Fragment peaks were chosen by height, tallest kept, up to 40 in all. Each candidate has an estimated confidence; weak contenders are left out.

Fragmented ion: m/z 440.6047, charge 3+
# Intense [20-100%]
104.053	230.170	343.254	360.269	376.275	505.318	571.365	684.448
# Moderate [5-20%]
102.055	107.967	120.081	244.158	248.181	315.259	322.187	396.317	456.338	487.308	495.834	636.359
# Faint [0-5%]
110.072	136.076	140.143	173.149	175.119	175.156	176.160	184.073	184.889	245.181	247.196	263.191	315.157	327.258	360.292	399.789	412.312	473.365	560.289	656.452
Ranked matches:
* [+229.1629]-ILDLMEK[+229.1629]: near certain, 99%
Error: -1.0 ppm; Bond coverage: 6 of 6; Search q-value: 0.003; Residues whose order the peaks leave open: none
Annotated peaks: 571.365 -> b3 | 505.318 -> y2 | 376.275 -> y1 | 230.170 -> intact tag | 104.053 -> imm(M) | 684.448 -> b4 | 343.254 -> b1 | 636.359 -> y3 | 315.259 -> a1 | 487.308 -> y2-H2O | 244.158 -> y2-H2O²⁺ | 102.055 -> imm(E) | 456.338 -> b2 | 656.452 -> a4

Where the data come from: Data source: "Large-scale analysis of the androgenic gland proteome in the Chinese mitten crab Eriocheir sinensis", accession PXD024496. The sample material stems from Eriocheir sinensis. Androgenic glands ground in liquid nitrogen, sonicated in lysis buffer, proteins digested; peptides likely fractionated and analysed by LC-MS/MS on a Q Exactive HF. The sample: material: androgenic gland. The digesting enzyme was trypsin. Run on Q Exactive HF, fragmented with HCD.